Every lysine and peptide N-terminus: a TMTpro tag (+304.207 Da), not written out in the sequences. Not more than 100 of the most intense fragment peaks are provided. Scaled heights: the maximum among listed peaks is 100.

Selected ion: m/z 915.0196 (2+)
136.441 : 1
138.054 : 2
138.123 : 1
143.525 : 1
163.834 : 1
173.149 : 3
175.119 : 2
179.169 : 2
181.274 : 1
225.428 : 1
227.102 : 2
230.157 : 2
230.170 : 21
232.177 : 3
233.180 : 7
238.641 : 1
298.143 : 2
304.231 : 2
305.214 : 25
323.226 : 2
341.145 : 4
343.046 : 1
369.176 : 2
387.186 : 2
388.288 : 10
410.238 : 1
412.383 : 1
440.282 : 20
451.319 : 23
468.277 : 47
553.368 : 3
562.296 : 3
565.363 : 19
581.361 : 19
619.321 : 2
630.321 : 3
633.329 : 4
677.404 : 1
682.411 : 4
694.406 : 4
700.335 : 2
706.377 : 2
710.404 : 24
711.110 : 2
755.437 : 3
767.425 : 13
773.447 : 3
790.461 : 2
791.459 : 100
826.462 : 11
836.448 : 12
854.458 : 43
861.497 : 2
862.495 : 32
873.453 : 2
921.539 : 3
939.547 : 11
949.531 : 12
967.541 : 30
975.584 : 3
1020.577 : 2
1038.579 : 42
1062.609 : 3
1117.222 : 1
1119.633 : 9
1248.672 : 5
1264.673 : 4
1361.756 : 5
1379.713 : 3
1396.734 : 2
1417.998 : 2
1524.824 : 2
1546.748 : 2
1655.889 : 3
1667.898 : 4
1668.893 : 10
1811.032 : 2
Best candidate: YLEGSIAPENK
Est. probability: 99%
Other contenders: none
Modified residues: only the fixed ones | Elemental formula: C70[13C]14H135N15[15N]4O25 | Calculated monoisotopic mass: 1828.0228 Da | Mass error: +1.0 ppm | Bond coverage: 10 of 10 | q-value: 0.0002 | Protein match: Peroxisomal ATPase PEX6 (Pex6, Q99LC9) | Protein positions: 297-307 | Species: Mus musculus | Neutral mass: 1828.025 Da
Peaks accounted for: 791.459 -> y4, 468.277 -> b1, 854.458 -> b5, 1038.579 -> b7, 862.495 -> y5, 967.541 -> b6, 305.214 -> tag ion, 710.404 -> b3, 451.319 -> y1, 440.282 -> a1, 565.363 -> y2, 581.361 -> b2, 767.425 -> b4, 949.531 -> b6-H2O, 836.448 -> b5-H2O, 826.462 -> a5, 939.547 -> a6, 1119.633 -> y8, 1361.756 -> y10, 1248.672 -> y9, 694.406 -> y3, 1264.673 -> b9, 682.411 -> a3, 341.145 -> internal-PEN, 773.447 -> y4-H2O, 1062.609 -> y7, 553.368 -> a2, 975.584 -> y6, 227.102 -> internal-PE, 1020.577 -> b7-H2O, 387.186 -> internal-LEGS

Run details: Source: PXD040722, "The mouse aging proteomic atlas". Taxonomy: Mus musculus. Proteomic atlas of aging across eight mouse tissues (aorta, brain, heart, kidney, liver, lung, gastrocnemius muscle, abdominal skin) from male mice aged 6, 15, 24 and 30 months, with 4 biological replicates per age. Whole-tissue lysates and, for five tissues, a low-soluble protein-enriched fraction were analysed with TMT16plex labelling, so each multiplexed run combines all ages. Sample details: strain: C57BL/6J; genotype: wild type; mixed in run: ages 6, 15, 24 and 30 months. Digestion protease: trypsin. The mass spectrometer was Orbitrap Fusion Lumos.